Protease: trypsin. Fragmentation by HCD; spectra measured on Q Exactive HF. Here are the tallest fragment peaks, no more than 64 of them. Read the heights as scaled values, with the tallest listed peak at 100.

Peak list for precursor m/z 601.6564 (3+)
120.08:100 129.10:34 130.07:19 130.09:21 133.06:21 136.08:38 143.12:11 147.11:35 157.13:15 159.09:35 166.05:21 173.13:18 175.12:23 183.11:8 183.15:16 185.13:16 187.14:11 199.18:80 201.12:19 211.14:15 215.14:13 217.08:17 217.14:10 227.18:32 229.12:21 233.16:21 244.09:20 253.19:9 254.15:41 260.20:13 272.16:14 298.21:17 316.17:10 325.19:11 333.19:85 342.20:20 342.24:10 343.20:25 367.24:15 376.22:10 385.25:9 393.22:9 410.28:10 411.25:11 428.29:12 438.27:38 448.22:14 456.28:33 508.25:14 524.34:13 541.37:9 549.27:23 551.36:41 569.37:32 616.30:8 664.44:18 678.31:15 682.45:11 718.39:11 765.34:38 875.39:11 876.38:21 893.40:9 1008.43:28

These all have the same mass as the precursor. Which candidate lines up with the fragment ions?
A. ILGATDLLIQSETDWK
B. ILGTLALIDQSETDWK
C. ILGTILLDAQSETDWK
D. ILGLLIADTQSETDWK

The answer is B, ILGTLALIDQSETDWK. How many b and y ions does each candidate match? 9 for A, 12 for B, 9 for C and 8 for D.

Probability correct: 0.95
Fragment assignments:
y2+: 333.19
a2+: 199.18
b6-H2O+: 551.36
int. LGT-H2O: 254.15
y6+: 765.34
y1+: 147.11
Imm-W: 159.09
y1-H2O+: 129.10
b6+: 569.37
b2+: 227.18
y8+: 1008.43
int. GTLA: 343.20
y4+: 549.27
y7-NH3+: 876.38
int. ID: 229.12
y1-NH3+: 130.09
int. DQ: 244.09
int. LID: 342.20
int. ID-CO: 201.12
b7-H2O+: 664.44
int. SE: 217.08
int. LAL: 298.21
int. LA: 185.13
b4-H2O+: 367.24
y5+: 678.31
int. LA-CO: 157.13
y3+: 448.22
int. LGT: 272.16
int. TL: 215.14
int. TL-CO: 187.14
y7-H2O+: 875.39
b7+: 682.45
y2-NH3+: 316.17
b4+: 385.25
y7+: 893.40
a6+: 541.37